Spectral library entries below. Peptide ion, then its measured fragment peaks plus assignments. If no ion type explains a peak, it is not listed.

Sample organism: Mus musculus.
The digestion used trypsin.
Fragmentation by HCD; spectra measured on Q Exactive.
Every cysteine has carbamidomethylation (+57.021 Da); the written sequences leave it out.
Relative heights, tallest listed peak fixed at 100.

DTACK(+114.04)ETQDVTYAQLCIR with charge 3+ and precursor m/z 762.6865
1024.524   100 (y8)
760.412   88 (y6)
923.476   78 (y7)
689.374   62 (y5)
561.318   48 (y4)
199.071   25 (b2-18)
237.123   24 (int TY-28)
175.119   23 (y1)
448.232   22 (y3)
189.087   19 (a2)
1238.609   19 (y10)
217.081   19 (b2)
270.107   17 (b3-18)
1163.455   16 (b9)
1048.436   8 (b8)
265.117   8 (int TY)
448.149   7 (b4)
1123.597   7 (y9)
345.142   7 (int TQD)
920.385   7 (b7)
673.280   7 (b11-18^2)
819.324   6 (b6)
1345.574   6 (b11-18)
372.189   6 (int K(+114.04)E)
682.292   6 (b11^2)
201.123   5 (int VT)
603.254   5 (int ACK(+114.04)E)
244.093   5 (int QD)
288.200   4 (y2)
Match confidence: 99%

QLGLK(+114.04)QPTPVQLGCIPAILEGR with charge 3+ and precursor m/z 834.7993
755.438   100 (y7)
1085.580   50 (y10)
325.186   20 (int PVQ)
214.155   19 (a2)
1028.552   16 (y9)
782.448   10 (b6)
868.526   10 (y8)
474.267   9 (y4)
242.149   9 (b2)
1522.824   9 (y14)
197.127   9 (int PV)
1326.723   9 (y12)
199.180   8 (int IL-28)
232.140   8 (y2)
378.224   7 (y7^2)
761.925   7 (y14^2)
980.549   7 (b8)
227.175   7 (int IL)
654.392   5 (b5)
299.171   5 (b3)
Match confidence: 99%

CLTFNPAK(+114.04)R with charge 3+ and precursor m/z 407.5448
120.081   100 (imm(F))
585.347   77 (y4)
246.127   66 (a2)
87.056   50 (imm(N))
417.257   47 (y2)
86.097   44 (imm(L/I))
293.177   44 (y4^2)
375.169   36 (b3)
274.121   34 (b2)
488.292   32 (y3)
357.158   31 (b3-18)
221.128   30 (int TF-28)
133.043   17 (a1)
175.119   17 (y1)
249.124   12 (int TF)
682.363   10 (y5-17)
636.277   10 (b5)
504.227   10 (b4-18)
699.383   9 (y5)
363.165   4 (int TFN)
262.116   4 (int FN)
829.428   3 (y6-17)
400.229   2 (y2-17)
415.220   2 (y6-17^2)
Match confidence: 99%

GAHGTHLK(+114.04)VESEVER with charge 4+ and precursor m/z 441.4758
175.119   100 (y1)
403.230   89 (y3)
450.229   59 (b8-17^2)
304.161   57 (y2)
619.303   24 (y5)
561.256   22 (b6)
532.274   19 (y4)
514.261   17 (y4-18)
458.740   17 (b8^2)
201.123   17 (int VE-28)
248.114   9 (b3-18)
266.124   8 (b3)
158.093   8 (y1-17)
286.151   8 (y2-18)
674.344   8 (b7)
229.118   7 (int VE)
508.277   7 (b9^2)
129.065   6 (b2)
748.354   6 (y6)
217.082   6 (int ES)
199.070   5 (int ES-18)
356.230   5 (int LK(+114.04))
Match confidence: 99%

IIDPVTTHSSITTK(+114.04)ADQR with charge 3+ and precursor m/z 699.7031
878.450   100 (y15^2)
199.180   92 (a2)
935.965   71 (y16^2)
303.177   57 (y2)
227.175   32 (b2)
1220.620   32 (y10)
933.471   25 (y7)
1133.593   22 (y9)
780.391   18 (y13^2)
342.202   16 (b3)
1357.679   16 (y11)
489.240   15 (y4)
679.345   12 (y11^2)
731.373   12 (y5)
992.513   12 (y17^2)
926.959   11 (y16-18^2)
832.425   10 (y6)
869.944   9 (y15-17^2)
1458.713   9 (y12)
729.865   9 (y12^2)
771.393   5 (y13-18^2)
869.442   5 (y15-18^2)
169.133   5 (int PV-28)
175.119   4 (y1)
312.155   4 (int DPV)
197.129   4 (int PV)
1046.552   3 (y8)
829.926   3 (y14^2)
467.243   3 (y7^2)
418.203   3 (y3)
536.282   3 (int PVTTH)
Match confidence: 99%